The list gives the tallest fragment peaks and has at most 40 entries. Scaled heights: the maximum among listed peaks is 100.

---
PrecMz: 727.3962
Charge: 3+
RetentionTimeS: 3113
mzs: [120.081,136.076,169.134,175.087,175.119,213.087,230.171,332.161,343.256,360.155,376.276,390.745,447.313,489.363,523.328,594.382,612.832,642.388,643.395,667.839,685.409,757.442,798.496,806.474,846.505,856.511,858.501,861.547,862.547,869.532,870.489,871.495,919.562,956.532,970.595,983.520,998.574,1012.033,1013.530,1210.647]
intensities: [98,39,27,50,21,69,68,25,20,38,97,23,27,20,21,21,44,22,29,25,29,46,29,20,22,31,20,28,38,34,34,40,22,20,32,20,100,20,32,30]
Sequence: (tmt)-IIQEQDAGLDALSSIISR and a sodium ion in place of a proton (+21.982 Da), position not fixed by the fragments
Chance of being right: 0.40
Next best: (tmt)-LREMHEAQLGRAGAAANR, probability 0.20
More than one sequence is compatible with the scan.
Annotation for the first candidate: tag ion 230.171 | y(12)^2 612.832 | y(8) 846.505 | y(1) 175.119 | y(9) 983.520 | b(1) 343.256 | b(6) 956.532

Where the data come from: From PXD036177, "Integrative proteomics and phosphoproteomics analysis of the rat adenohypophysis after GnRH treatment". The specimen is from Rattus norvegicus. Sample conditions: material: adenohypophysis; multiplexed conditions: negative control and GnRH (gonadorelin) treated. Protease: trypsin. The instrument was Q Exactive HF, and the fragmentation method was HCD.